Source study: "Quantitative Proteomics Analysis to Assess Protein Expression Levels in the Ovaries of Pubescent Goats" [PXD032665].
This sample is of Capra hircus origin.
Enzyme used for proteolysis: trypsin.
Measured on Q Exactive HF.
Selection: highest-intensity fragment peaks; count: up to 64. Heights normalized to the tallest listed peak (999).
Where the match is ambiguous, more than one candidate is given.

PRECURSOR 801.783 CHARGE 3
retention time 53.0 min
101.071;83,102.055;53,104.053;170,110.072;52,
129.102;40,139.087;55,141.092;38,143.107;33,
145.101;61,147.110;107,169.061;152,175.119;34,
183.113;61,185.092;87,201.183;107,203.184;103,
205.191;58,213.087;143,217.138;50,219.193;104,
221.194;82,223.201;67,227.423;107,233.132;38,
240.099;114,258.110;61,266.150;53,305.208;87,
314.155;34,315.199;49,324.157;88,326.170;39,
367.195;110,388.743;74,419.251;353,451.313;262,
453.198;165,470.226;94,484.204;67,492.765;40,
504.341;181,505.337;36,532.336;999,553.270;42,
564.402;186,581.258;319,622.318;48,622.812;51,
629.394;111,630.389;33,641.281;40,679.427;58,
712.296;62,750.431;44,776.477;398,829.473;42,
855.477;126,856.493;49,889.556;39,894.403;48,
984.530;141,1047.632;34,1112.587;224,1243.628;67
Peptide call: (itraq8)-NLPPEEQMISALPDIK(itraq8)
Est. probability: 0.99
PTMs: an iTRAQ 8-plex tag on the N-terminus and an iTRAQ 8-plex tag on K16
Molecular formula: C93[13C]14H179N25[15N]2O32S
Matched intensity: 68%
Bond coverage: 13 of 15
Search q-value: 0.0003
Protein match: Protein phosphatase 1G (PPM1G, A0A452DQH5)
Position in protein: 408-423
Organism: Capra hircus
Precursor neutral mass: 2402.327 Da
Interpreted peaks:
101.071;83 "imm. Q",102.055;53 "imm. E",104.053;170 "imm. M",110.072;52 "n/a",
129.102;40 "n/a",139.087;55 "n/a",141.092;38 "n/a",143.107;33 "n/a",
145.101;61 "n/a",147.110;107 "n/a",169.061;152 "n/a",175.119;34 "n/a",
183.113;61 "n/a",185.092;87 "internal PD-CO",201.183;107 "n/a",203.184;103 "n/a",
205.191;58 "n/a",213.087;143 "internal PD",217.138;50 "n/a",219.193;104 "n/a",
221.194;82 "n/a",223.201;67 "n/a",227.423;107 "n/a",233.132;38 "n/a",
240.099;114 "internal EQ-H2O",258.110;61 "internal EQ",266.150;53 "n/a",305.208;87 "n/a",
314.155;34 "n/a",315.199;49 "n/a",324.157;88 "internal PPE",326.170;39 "internal LPD",
367.195;110 "n/a",388.743;74 "y4(2+)",419.251;353 "b1",451.313;262 "y1",
453.198;165 "internal PPEE",470.226;94 "n/a",484.204;67 "internal PEEQ",492.765;40 "n/a",
504.341;181 "a2",505.337;36 "n/a",532.336;999 "b2",553.270;42 "n/a",
564.402;186 "y2",581.258;319 "internal PPEEQ",622.318;48 "n/a",622.812;51 "n/a",
629.394;111 "b3",630.389;33 "n/a",641.281;40 "n/a",679.427;58 "y3",
712.296;62 "internal PPEEQM",750.431;44 "n/a",776.477;398 "y4",829.473;42 "n/a",
855.477;126 "b5",856.493;49 "n/a",889.556;39 "y5",894.403;48 "n/a",
984.530;141 "b6",1047.632;34 "y7",1112.587;224 "b7",1243.628;67 "b8"